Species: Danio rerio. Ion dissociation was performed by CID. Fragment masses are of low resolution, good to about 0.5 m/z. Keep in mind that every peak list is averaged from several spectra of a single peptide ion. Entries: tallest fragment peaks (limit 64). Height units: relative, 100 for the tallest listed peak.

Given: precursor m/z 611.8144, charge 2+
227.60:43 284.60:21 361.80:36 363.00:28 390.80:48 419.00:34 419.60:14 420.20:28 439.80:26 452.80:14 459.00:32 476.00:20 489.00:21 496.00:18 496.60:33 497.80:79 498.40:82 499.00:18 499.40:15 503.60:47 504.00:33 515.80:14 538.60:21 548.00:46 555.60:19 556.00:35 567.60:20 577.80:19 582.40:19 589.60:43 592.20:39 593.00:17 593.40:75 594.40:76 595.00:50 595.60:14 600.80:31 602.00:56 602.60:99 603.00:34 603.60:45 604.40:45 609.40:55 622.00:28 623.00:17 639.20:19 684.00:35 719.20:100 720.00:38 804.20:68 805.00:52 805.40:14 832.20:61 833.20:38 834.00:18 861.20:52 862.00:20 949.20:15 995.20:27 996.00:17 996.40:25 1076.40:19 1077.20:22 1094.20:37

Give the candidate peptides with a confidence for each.
GAVYIYHGSQK - 0.99

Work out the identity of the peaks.
361.80 [y3], 390.80 [b4], 419.00 [y4], 504.00 [b5], 538.60 [b10++ or y9-H2O++], 556.00 [y5], 602.60 [parent-H2O++], 719.20 [y6], 804.20 [b7], 832.20 [y7], 833.20 [y7 isotope], 861.20 [b8], 995.20 [y8], 1076.40 [b10], 1094.20 [y9]

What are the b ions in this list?
b4, b5, b7, b8 and b10.

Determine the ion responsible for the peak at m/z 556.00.
The signal at m/z 556.00 is annotated y5: the last 5 residues (HGSQK), charge 1+.

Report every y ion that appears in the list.
y3, y4, y5, y6, y7, y8 and y9.

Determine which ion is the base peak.
Peak m/z 719.20 -> y6: the last 6 residues (YHGSQK), charge 1+.